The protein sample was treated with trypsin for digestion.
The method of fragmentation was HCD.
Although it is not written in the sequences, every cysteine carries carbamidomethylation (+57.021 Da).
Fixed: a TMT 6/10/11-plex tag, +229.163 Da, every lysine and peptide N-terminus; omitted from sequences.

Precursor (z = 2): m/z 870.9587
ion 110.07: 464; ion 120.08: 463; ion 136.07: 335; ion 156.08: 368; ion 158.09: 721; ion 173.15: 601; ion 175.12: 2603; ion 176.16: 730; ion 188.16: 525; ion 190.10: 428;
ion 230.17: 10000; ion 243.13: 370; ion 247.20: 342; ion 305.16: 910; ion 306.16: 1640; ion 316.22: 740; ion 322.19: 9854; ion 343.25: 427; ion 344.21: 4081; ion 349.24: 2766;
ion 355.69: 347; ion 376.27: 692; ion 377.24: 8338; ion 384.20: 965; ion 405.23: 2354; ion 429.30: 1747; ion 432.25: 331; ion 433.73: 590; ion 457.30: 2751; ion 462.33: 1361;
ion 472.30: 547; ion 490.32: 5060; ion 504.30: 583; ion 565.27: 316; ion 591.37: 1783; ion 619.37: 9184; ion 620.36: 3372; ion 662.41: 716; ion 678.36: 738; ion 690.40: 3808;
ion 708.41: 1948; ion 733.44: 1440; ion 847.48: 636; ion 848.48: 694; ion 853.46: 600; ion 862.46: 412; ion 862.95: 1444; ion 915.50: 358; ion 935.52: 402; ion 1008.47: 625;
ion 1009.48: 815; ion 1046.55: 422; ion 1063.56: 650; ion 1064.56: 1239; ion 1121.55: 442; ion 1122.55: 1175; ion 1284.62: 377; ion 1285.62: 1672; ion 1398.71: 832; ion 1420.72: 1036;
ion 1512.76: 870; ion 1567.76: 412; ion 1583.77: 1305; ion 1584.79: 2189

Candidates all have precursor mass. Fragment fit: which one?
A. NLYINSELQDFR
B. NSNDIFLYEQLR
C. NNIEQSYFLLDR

Choice A, NLYINSELQDFR.

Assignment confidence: 0.99
Peak labels:
tag ion: 230.17
y2: 322.19
b1: 344.21
b3: 620.36
b2: 457.30
y1: 175.12
a2: 429.30
b4: 733.44
y2-NH3: 305.16
a1: 316.22
y5: 678.36
y1-NH3: 158.09
b5 M+1: 848.48
b7: 1063.56
b5: 847.48
y8: 1008.47
imm(F): 120.08
y9: 1121.55
y10: 1284.62
imm(Y): 136.07
y4: 565.27